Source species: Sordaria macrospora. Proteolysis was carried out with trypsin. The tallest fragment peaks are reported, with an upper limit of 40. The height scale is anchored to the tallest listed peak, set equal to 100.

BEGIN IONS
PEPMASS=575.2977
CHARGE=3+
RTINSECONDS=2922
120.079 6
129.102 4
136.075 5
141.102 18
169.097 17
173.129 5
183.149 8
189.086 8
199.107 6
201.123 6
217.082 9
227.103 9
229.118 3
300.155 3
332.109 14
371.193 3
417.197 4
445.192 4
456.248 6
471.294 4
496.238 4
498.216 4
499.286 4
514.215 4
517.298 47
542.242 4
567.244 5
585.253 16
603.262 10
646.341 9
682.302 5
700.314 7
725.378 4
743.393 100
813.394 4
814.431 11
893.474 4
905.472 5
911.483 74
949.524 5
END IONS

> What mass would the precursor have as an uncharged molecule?
1722.871 Da, from (m/z − 1.00728) × 3.

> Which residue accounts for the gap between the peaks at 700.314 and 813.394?
They sit 113.080 apart, and that matches leucine or isoleucine (L/I) (residue mass 113.084).

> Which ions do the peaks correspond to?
{"517.298": "y(5)+", "646.341": "y(6)+", "743.393": "y(7)+", "814.431": "y(8)+", "911.483": "y(9)+", "456.248": "y(9)++", "217.082": "b(2)+", "332.109": "b(3)+", "445.192": "b(4)+", "603.262": "b(6)+", "700.314": "b(7)+", "813.394": "b(8)+", "129.102": "y(1)-H2O+", "499.286": "y(5)-H2O+", "725.378": "y(7)-H2O+", "893.474": "y(9)-H2O+", "498.216": "b(5)-H2O+", "585.253": "b(6)-H2O+", "682.302": "b(7)-H2O+", "189.086": "a(2)+", "417.197": "a(4)+", "141.102": "PA-CO internal", "169.097": "PA internal", "199.107": "PT internal", "201.123": "DI-CO internal", "227.103": "PE internal", "229.118": "DI internal", "300.155": "DIA internal", "371.193": "PTAT internal", "496.238": "PEPTA internal"}

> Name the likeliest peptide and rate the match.
SEDIASPIPAPEPTATK
Estimated confidence: 0.99